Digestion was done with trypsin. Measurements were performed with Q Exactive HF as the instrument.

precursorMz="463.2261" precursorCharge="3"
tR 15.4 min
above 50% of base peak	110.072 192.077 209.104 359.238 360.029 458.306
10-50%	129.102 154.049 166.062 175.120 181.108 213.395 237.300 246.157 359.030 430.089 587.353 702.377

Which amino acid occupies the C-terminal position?
Arginine, written R.

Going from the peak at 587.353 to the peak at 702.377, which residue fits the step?
Peak-to-peak difference 115.024; matches aspartate (D), residue mass 115.027.

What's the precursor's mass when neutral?
It is 1386.656 Da, since (m/z − 1.00728) × 3 gives that value.

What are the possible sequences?
1. AHSM[Oxidation]DKDEVIAR (confidence 0.99)

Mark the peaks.
175.120 -> y1, 246.157 -> y2, 359.238 -> y3, 458.306 -> y4, 587.353 -> y5, 702.377 -> y6, 209.104 -> b2, 181.108 -> a2, 110.072 -> immonium H

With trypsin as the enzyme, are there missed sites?
Missed cleavages: 1; C-terminal to K6.

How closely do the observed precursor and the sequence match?
Error +0.2 ppm vs. calculated m/z 463.2260.

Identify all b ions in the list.
b2.